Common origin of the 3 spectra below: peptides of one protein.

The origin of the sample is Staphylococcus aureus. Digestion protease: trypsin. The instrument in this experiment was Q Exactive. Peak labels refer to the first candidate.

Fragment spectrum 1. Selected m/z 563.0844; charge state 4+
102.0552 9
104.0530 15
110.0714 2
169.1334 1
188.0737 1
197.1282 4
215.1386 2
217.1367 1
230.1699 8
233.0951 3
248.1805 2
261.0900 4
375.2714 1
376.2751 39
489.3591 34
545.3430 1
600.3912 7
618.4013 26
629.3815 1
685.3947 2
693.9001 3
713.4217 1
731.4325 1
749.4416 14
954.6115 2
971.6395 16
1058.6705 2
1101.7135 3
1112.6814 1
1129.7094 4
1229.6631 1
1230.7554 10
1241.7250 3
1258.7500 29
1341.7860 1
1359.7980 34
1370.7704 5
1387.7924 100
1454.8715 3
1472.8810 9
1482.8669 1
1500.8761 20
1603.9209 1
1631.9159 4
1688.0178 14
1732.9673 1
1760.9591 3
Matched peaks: y1 +K[TMT6plex] at 376.2751, y2 +L at 489.3591, y3 +E at 618.4013, y4 +M at 749.4416, b4 at 971.6395, b5 +S at 1058.6705, b6 +A at 1129.7094, b7 +E at 1258.7500, b8 +E at 1387.7924, b9 +I at 1500.8761, b10 +M at 1631.9159, b11 +E at 1760.9591, y3-18 at 600.3912, y4-18 at 731.4325, b4-17 at 954.6115, b6-17 at 1112.6814, b7-17 at 1241.7250, b8-17 at 1370.7704, b8-18^2 at 685.3947, b9-18 at 1482.8669, a6 at 1101.7135, a7 at 1230.7554, a8 at 1359.7980, a9 at 1472.8810, a10 at 1603.9209, a11 at 1732.9673, int(ME-28) at 233.0951, int(ME) at 261.0900, immonium E at 102.0552, immonium M at 104.0530, tag ion at 230.1699
Interpretation: [TMT6plex]-K[TMT6plex]RIDSAEEIMELK[TMT6plex] (confidence 0.99)

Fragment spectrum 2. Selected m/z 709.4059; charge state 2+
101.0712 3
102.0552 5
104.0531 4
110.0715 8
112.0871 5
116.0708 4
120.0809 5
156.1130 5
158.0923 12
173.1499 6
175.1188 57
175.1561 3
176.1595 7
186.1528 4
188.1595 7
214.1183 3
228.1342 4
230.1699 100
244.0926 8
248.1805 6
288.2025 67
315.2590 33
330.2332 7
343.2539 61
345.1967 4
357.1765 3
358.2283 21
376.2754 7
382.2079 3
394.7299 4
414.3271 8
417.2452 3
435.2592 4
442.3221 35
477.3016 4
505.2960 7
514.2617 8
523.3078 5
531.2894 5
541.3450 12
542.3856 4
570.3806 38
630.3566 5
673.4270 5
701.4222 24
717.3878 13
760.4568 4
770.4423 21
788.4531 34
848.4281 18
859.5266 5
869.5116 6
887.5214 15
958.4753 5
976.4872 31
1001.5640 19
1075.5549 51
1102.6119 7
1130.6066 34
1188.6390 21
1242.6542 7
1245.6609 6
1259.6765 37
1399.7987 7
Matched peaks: y1 +R at 175.1188, y2 +L at 288.2025, y3 +E at 417.2452, y4 +N at 531.2894, y5 +V at 630.3566, y6 +S at 717.3878, y7 +M at 848.4281, y8 +Q at 976.4872, y9 +V at 1075.5549, b1 +[TMT6plex]-L at 343.2539, b2 +V at 442.3221, b3 +Q at 570.3806, b4 +M at 701.4222, b5 +S at 788.4531, b6 +V at 887.5214, b7 +N at 1001.5640, b8 +E at 1130.6066, y1-17 at 158.0923, y4-17 at 514.2617, y8-18 at 958.4753, b5-18 at 770.4423, b6-18 at 869.5116, a1 at 315.2590, a2 at 414.3271, a3 at 542.3856, a4 at 673.4270, a5 at 760.4568, a6 at 859.5266, a8 at 1102.6119, int(VN) at 214.1183, int(VQ) at 228.1342, int(NE) at 244.0926, int(NEL) at 357.1765, immonium Q at 101.0712, immonium E at 102.0552, immonium M at 104.0531, immonium R-17 at 112.0871, tag ion at 230.1699
Interpretation: [TMT6plex]-LVQMSVNELR (confidence 0.99)

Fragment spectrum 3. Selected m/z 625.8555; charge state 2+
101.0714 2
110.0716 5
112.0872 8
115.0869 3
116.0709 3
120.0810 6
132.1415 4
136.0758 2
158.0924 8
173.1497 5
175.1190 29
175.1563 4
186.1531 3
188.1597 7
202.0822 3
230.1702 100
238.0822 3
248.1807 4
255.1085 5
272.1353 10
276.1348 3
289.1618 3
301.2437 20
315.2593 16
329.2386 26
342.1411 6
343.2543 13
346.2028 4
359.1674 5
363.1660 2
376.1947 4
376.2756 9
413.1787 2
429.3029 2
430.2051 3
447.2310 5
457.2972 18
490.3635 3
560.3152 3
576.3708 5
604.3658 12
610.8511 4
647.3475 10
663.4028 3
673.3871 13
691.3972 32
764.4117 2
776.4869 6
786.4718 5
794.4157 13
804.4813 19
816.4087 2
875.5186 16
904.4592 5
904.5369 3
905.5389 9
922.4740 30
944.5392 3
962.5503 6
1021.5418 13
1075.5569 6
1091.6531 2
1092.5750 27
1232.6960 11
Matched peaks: y1 +R at 175.1190, y2 +N at 289.1618, y3 +S at 376.1947, y4 +A at 447.2310, y5 +I at 560.3152, y6 +S at 647.3475, y7 +F at 794.4157, y8 +Q at 922.4740, b1 +[TMT6plex]-V at 329.2386, b2 +Q at 457.2972, b3 +F at 604.3658, b4 +S at 691.3972, b5 +I at 804.4813, b6 +A at 875.5186, b7 +S at 962.5503, y1-17 at 158.0924, y2-17 at 272.1353, y3-17 at 359.1674, y4-17 at 430.2051, y8-18 at 904.4592, b4-18 at 673.3871, b5-18 at 786.4718, b7-18 at 944.5392, a1 at 301.2437, a2 at 429.3029, a3 at 576.3708, a4 at 663.4028, a5 at 776.4869, int(SN) at 202.0822, int(QF) at 276.1348, int(QFS) at 363.1660, immonium Q at 101.0714, immonium R-17 at 112.0872, immonium F at 120.0810, tag ion at 230.1702
Interpretation: [TMT6plex]-VQFSIASNR (confidence 0.99)

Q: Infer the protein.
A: NH(3)-dependent NAD(+) synthetase (nadE, P65506).

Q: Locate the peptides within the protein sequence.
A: KRIDSAEEIMELK (16-28), LVQMSVNELR (60-69), VQFSIASNR (144-152).

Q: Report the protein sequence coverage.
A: Coverage: 32 of 273 residues, 12%.